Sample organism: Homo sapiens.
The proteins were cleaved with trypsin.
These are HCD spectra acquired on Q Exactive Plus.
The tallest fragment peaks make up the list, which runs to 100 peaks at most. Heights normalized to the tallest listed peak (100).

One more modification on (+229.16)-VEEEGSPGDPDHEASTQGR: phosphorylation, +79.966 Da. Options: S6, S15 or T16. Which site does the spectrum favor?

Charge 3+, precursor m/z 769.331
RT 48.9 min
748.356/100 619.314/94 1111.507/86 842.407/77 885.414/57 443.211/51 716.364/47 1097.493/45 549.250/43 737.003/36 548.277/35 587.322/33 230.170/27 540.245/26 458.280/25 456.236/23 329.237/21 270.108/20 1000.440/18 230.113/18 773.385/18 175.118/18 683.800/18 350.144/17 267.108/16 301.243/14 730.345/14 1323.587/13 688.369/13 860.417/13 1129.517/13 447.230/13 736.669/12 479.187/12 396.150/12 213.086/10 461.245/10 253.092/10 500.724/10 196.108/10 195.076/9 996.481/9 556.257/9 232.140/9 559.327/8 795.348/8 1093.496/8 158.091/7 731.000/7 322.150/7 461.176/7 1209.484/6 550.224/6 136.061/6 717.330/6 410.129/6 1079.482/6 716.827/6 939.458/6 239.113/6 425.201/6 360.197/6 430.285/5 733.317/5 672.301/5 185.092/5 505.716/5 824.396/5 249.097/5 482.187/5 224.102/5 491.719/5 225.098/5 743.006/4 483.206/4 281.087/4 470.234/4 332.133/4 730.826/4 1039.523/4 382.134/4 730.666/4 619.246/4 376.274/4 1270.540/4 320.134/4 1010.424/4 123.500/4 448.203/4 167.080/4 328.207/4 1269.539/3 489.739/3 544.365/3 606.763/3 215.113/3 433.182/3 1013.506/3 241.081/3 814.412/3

The location is S6: (+229.16)-VEEEGS(+79.97)PGDPDHEASTQGR. Putting the modification on S6 matches y6 at 619.314, y7 at 748.356 and y8 at 885.414; putting it on S15 does not. The ions y6 at 619.314, y7 at 748.356 and y8 at 885.414 fit S6 and not T16.

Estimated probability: 99%
Peak assignments:
y1 175.12
y2 232.14
y3 360.20
y4 461.25
y5 548.28
y6 619.31
y7 748.36
y8 885.41
y8^2 443.21
y9 1000.44
y9^2 500.72
y10 1097.49
y10^2 549.25
y11^2 606.76
y12 1269.54
y13^2 683.80
b1 329.24
b2 458.28
b3 587.32
b4 716.36
b5 773.39
b9 1209.48
y1-NH3 158.09
y2-NH3 215.11
y7-H2O 730.35
y9-H2O^2 491.72
y10-H2O 1079.48
y10-H2O^2 540.25
b6-H3PO4 842.41
b7-H3PO4 939.46
b8-H3PO4 996.48
b9-H3PO4 1111.51
b11-H3PO4 1323.59
b12-H3PO4^2 730.83
b13-H3PO4^2 795.35
a1 301.24
a2 430.29
a3 559.33
a4 688.37
prec-H3PO4^3 736.67
internal DP-CO 185.09
internal DP 213.09
internal DH-CO 225.10
internal TQ 230.11
internal HE-CO 239.11
internal HE-H2O 249.10
internal DH 253.09
internal HE 267.11
internal PGD 270.11
internal PDH 350.14
internal DHE 382.13
internal PDHE 479.19
internal PGDPD 482.19
internal PDHEA 550.22
internal PGDPDH 619.25
cleaved tag 230.17
y12 M+1 1270.54